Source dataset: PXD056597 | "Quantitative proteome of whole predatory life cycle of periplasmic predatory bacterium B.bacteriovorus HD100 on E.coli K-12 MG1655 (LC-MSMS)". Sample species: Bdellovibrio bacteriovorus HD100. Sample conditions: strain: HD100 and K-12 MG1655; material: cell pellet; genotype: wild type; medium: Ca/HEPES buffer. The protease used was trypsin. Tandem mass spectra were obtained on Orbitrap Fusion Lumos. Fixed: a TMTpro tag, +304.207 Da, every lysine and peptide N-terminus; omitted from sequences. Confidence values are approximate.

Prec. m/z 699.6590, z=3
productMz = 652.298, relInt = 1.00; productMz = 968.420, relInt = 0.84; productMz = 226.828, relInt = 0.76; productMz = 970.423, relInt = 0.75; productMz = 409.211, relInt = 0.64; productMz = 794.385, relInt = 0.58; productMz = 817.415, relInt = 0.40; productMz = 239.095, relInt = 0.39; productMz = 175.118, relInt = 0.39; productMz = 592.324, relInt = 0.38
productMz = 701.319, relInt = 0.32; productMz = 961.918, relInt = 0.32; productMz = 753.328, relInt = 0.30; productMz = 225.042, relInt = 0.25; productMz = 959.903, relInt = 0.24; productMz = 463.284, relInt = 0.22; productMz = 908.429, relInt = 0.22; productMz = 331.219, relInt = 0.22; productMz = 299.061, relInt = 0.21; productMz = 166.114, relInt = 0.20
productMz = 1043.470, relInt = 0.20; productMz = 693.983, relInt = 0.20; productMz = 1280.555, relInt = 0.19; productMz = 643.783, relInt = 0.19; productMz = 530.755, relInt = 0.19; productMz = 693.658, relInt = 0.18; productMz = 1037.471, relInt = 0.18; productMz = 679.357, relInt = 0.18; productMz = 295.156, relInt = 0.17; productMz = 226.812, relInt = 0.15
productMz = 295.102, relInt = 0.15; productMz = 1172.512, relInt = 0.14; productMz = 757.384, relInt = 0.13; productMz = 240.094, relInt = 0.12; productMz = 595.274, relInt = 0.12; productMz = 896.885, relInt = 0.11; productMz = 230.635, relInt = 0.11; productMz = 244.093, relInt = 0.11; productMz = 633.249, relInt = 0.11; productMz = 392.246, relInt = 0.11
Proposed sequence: SAESDNEQDVEEERR (secure)
Formula: C76[13C]7H134N24[15N]2O37
Calculated monoisotopic mass: 2095.9579 Da
Precursor mass error: -1.3 ppm
Intensity explained: 61%
Backbone bonds with an ion: 12 of 14
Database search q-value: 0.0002
Source protein: DNA 3'-5' helicase (pcrA, Q6MI36)
Measured neutral mass: 2095.955 Da
Order not shown by the fragments: Q8-D9, V10-E11
Explained peaks: 166.11 y(2) 2+ | 175.12 y(1) | 230.64 y(3) 2+ | 244.09 internal-NE | 295.16 y(4) 2+ | 331.22 y(2) | 392.25 b(1) | 409.21 y(6) 2+ | 463.28 b(2) | 530.76 y(8) 2+ | 592.32 b(3) | 595.27 y(9) 2+ | 643.78 y(10)-NH3 2+ | 652.30 y(10) 2+ | 679.36 b(4) | 693.66 precursor-H2O 3+ | 693.98 precursor-NH3 3+ | 701.32 y(5)-NH3 | 753.33 y(12) 2+ | 794.39 b(5) | 817.42 y(6) | 908.43 b(6) | 1037.47 b(7) | 1043.47 y(8)-NH3 | 1172.51 y(9)-NH3 | 1280.56 b(9)